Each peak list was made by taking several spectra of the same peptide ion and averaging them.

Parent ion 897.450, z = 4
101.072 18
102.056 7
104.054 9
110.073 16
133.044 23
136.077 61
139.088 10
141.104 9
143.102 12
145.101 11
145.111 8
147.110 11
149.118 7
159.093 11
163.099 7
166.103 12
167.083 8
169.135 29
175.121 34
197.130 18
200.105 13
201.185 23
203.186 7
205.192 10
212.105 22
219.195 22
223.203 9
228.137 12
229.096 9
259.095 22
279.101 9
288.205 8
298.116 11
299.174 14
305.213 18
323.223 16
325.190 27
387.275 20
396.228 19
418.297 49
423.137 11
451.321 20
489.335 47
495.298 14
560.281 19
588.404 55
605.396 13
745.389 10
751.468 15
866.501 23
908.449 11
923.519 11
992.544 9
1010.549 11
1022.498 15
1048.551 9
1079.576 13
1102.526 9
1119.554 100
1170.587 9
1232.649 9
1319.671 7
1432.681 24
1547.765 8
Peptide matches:
#1 (+304.21)-LAVYDGSC(+57.02)FDPVQAVINNSLPNYNEDVLR (prob. 99%)
Calculated monoisotopic mass: 3585.7717 Da
Explained intensity: 73%
Identified fragments:
- immonium Q, 101.072
- immonium E, 102.056
- immonium C(cam), 133.044
- immonium Y, 136.077
- int. PV-CO, 169.135
- y1, 175.121
- int. PV, 197.130
- int. QA, 200.105
- int. PN, 212.105
- int. VQ, 228.137
- int. NN, 229.096
- int. YD, 279.101
- y2, 288.205
- int. VQA, 299.174
- tag ion, 305.213
- int. PVQ, 325.190
- y3, 387.275
- int. PVQA, 396.228
- b1, 418.297
- int. C(+57.02)FD, 423.137
- b2, 489.335
- int. PVQAV, 495.298
- y9^2, 560.281
- b3, 588.404
- y6, 745.389
- b4, 751.468
- b5, 866.501
- y7, 908.449
- b6, 923.519
- b7-H2O, 992.544
- b7, 1010.549
- y8, 1022.498
- y9-NH3, 1102.526
- y9, 1119.554
- b8, 1170.587
- y10, 1232.649
- y11, 1319.671
- b10, 1432.681
- y13, 1547.765

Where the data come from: Sample source (organism): Escherichia coli. Spectra were acquired by HCD fragmentation.